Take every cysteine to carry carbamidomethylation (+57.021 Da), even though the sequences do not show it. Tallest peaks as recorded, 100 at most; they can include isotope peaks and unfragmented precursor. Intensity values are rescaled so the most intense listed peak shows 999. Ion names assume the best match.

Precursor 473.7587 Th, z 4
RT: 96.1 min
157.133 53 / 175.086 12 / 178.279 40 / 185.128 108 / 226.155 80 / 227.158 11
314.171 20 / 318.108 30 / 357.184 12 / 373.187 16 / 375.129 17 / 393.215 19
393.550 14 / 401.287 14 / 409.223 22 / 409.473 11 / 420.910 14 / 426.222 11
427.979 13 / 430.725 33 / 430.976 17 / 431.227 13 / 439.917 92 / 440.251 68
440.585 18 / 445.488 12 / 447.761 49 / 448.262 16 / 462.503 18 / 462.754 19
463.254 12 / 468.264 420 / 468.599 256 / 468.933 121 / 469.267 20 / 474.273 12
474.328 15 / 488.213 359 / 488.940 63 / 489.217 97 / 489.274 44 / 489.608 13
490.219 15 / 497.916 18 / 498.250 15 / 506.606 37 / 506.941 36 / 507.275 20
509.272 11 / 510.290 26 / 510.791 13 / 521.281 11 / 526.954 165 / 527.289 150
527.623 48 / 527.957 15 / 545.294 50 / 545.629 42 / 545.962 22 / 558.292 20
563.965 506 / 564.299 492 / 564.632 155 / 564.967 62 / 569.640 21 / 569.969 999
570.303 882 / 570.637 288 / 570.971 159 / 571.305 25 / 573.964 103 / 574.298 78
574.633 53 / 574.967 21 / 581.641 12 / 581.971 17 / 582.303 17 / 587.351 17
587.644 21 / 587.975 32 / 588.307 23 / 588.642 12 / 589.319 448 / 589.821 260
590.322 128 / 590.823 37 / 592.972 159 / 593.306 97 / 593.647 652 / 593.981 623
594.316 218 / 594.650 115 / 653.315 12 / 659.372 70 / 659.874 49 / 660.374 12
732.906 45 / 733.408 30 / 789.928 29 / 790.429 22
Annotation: 157.133 is a2, 185.128 is b2, 314.171 is b3, 401.287 is y3, 420.910 is y11 3+, 439.917 is y12 3+, 440.251 is y12 3+ isotope, 440.585 is y12 3+ 2nd isotope, 445.488 is y16 4+, 488.940 is y13 3+, 489.274 is y13 3+ isotope, 489.608 is y13 3+ 2nd isotope, 497.916 is b14 3+, 498.250 is b14 3+ isotope, 510.290 is y9 2+, 510.791 is y9 2+ isotope, 526.954 is y14 3+, 527.289 is y14 3+ isotope, 527.623 is y14 3+ 2nd isotope, 527.957 is y14 3+ 3rd isotope, 569.969 is y15 3+, 570.303 is y15 3+ isotope, 570.637 is y15 3+ 2nd isotope, 570.971 is y15 3+ 3rd isotope, 593.647 is y16 3+, 593.981 is y16 3+ isotope, 594.316 is y16 3+ 2nd isotope, 594.650 is y16 3+ 3rd isotope, 659.372 is y12 2+, 659.874 is y12 2+ isotope, 660.374 is y12 2+ 2nd isotope, 732.906 is y13 2+, 733.408 is y13 2+ isotope, 789.928 is y14 2+, 790.429 is y14 2+ isotope
Sequence: IAQ(+0.98)NFGLQHLSSGHLLR (confidence 0.95)
PTMs: deamidation on Q3 | Molecular formula: C84H134N26O24 | Mass error: -0.4 ppm | Explained intensity: 52% | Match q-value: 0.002 | Source protein: Adenylate kinase 4, mitochondrial (Ak4, Q9WUR9) | Location: 25-41 | Measured neutral mass: 1891.006 Da | Stretches of unproven order: L7-Q8, H9-H14, L15-R17

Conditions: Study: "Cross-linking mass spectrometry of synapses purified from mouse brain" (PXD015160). Material from Mus musculus was analysed. The protease here was trypsin. Spectra were acquired by CID fragmentation; the instrument was LTQ Orbitrap.